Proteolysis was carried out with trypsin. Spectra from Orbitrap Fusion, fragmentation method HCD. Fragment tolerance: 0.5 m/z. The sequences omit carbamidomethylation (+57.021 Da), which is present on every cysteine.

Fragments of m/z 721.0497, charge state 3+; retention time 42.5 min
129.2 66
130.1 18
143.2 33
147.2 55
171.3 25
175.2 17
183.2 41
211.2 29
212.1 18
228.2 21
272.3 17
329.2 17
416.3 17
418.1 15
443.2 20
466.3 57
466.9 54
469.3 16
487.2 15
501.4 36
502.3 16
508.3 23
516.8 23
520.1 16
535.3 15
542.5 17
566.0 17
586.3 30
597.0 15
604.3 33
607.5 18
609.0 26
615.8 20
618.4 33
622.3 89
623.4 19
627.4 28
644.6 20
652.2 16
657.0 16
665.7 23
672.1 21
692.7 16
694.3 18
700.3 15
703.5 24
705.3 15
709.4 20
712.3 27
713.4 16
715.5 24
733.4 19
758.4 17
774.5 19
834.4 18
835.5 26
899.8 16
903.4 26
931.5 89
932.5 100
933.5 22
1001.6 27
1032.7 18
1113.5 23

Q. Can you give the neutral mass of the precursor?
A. 2160.127 Da, the result of (m/z minus 1.00728) times 3.

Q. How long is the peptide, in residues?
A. The peptide is 20 residues long.

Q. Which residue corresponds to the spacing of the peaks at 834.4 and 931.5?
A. Measured gap 97.1 versus residue mass 97.1: a match to proline (P).

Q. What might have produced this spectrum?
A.
1) LKMQGSEQVQTPIVSSTTAR, probability 0.99

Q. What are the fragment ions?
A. y9 (931.5); y6 (622.3); y9^2 (466.3); b4 (501.4); b6-H2O (627.4); b9 (1001.6); y10^2 (516.8); y2-H2O (228.2); b11^2 (615.8); b7 (774.5); y6 iso1 (623.4); y8 (834.4); y13^2 (694.3); y10 (1032.7); y3-H2O (329.2); y1 (175.2); b4 iso1 (502.3); y5 (535.3)

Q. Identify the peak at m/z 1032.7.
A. The peak at m/z 1032.7 is y10: the last 10 residues (TPIVSSTTAR), charge 1+.

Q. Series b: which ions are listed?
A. b4, b7, b9 and b11.